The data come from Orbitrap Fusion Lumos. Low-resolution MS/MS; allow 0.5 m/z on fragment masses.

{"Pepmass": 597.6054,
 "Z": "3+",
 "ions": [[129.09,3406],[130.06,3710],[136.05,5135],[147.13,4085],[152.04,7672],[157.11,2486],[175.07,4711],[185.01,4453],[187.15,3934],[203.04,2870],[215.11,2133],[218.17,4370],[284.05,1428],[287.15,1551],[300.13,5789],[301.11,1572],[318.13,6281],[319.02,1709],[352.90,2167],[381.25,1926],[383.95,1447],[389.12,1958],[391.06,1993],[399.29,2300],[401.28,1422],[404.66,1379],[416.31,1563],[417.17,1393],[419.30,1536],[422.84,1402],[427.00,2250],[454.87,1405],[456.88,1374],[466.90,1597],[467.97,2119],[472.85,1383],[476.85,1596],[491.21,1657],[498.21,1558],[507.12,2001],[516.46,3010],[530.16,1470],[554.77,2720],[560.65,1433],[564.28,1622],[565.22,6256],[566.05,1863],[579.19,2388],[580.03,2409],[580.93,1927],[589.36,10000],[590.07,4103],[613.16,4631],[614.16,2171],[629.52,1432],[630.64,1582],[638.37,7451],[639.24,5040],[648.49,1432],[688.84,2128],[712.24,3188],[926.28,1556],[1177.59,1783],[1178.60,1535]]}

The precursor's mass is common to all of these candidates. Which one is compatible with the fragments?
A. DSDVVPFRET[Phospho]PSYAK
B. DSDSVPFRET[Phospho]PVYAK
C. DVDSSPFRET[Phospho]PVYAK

Candidate A: DSDVVPFRET[Phospho]PSYAK.

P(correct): 95%
Peaks accounted for: 147.13 (y1+), 218.17 (y2+), 381.25 (y3+), 516.46 (y8++), 590.07 (y9++), 638.37 (y10++), 203.04 (b2+), 318.13 (b3+), 129.09 (y1-H2O+), 130.06 (y1-NH3+), 1177.59 (y10-H3PO4+), 300.13 (b3-H2O+), 498.21 (b5-H2O+), 175.07 (a2+), 613.16 (b6+ or b11-H3PO4++), 136.05 (imm(Y))